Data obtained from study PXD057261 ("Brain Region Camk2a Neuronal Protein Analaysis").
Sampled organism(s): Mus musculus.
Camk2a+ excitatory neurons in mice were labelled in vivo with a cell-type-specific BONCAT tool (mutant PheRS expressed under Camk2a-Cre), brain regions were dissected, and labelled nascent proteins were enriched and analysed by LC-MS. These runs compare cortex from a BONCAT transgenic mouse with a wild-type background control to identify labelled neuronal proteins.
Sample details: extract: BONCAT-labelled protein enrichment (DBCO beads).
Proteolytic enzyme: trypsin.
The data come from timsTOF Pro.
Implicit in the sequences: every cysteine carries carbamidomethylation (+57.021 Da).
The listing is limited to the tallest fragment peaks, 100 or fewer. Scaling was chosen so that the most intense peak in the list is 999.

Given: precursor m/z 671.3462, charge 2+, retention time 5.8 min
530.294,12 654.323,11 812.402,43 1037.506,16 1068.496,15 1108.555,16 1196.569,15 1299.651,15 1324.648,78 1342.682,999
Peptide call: STARPNGQPQASK, probability 0.90
Modifications: none; Elemental formula: C54H92N20O20; Calculated monoisotopic mass: 1340.6797 Da; Bonds covered: 3 of 12; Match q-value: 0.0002; Organism: Mus musculus; Precursor neutral mass: 1340.678 Da; Order taken from the database: S1-Q8, P9-Q10, S12-K13
Peaks accounted for:
  812.402 b8
  1037.506 b10
  1108.555 b11
  530.294 y5